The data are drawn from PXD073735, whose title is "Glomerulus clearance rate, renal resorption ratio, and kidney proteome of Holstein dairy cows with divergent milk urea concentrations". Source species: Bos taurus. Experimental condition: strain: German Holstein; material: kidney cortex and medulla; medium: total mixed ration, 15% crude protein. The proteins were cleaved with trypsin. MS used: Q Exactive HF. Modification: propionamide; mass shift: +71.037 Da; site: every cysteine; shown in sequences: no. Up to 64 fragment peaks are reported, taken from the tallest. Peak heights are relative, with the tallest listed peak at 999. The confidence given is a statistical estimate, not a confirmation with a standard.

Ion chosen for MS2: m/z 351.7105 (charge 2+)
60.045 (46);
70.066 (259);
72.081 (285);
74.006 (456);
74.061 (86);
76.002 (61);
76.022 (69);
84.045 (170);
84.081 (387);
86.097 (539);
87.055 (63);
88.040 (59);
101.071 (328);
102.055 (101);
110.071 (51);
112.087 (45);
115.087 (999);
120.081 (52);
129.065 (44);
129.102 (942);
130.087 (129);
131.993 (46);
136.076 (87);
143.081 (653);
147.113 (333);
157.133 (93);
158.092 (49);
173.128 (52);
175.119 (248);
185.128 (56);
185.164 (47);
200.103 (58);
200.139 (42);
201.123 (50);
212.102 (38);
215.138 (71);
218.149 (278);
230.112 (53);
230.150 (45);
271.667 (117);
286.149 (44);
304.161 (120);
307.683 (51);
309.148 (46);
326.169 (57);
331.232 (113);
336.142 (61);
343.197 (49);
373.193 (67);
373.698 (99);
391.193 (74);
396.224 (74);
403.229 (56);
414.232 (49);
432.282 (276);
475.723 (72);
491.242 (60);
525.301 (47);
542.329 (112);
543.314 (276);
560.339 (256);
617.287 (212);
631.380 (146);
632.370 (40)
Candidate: AAQTLAK
Probability: 0.99
Lower-ranked matches: nothing close
Theoretical neutral mass: 701.4072 Da | Bond coverage: 6 of 6 | Neutral mass: 701.406 Da | Stretches of unproven order: none
Fragment assignments:
60.045 (46) <?>;
70.066 (259) <?>;
72.081 (285) <?>;
74.006 (456) <?>;
74.061 (86) <T immonium>;
76.002 (61) <?>;
76.022 (69) <?>;
84.045 (170) <Q-NH3 immonium>;
84.081 (387) <K-NH3 immonium>;
86.097 (539) <L/I immonium>;
87.055 (63) <?>;
88.040 (59) <?>;
101.071 (328) <Q immonium>;
102.055 (101) <?>;
110.071 (51) <?>;
112.087 (45) <?>;
115.087 (999) <a2>;
120.081 (52) <?>;
129.065 (44) <?>;
129.102 (942) <y1-H2O>;
130.087 (129) <y1-NH3>;
131.993 (46) <?>;
136.076 (87) <?>;
143.081 (653) <b2>;
147.113 (333) <y1>;
157.133 (93) <internal LA-CO>;
158.092 (49) <?>;
173.128 (52) <?>;
175.119 (248) <?>;
185.128 (56) <internal LA>;
185.164 (47) <?>;
200.103 (58) <internal AQ>;
200.139 (42) <y2-H2O>;
201.123 (50) <y2-NH3>;
212.102 (38) <internal QT-H2O>;
215.138 (71) <internal TL>;
218.149 (278) <y2>;
230.112 (53) <internal QT>;
230.150 (45) <?>;
271.667 (117) <y5-H2O++>;
286.149 (44) <?>;
304.161 (120) <?>;
307.683 (51) <?>;
309.148 (46) <?>;
326.169 (57) <?>;
331.232 (113) <y3>;
336.142 (61) <?>;
343.197 (49) <parent-NH3++>;
373.193 (67) <?>;
373.698 (99) <?>;
391.193 (74) <?>;
396.224 (74) <?>;
403.229 (56) <?>;
414.232 (49) <internal AQTL>;
432.282 (276) <y4>;
475.723 (72) <?>;
491.242 (60) <?>;
525.301 (47) <?>;
542.329 (112) <y5-H2O>;
543.314 (276) <y5-NH3>;
560.339 (256) <y5>;
617.287 (212) <?>;
631.380 (146) <y6>;
632.370 (40) <?>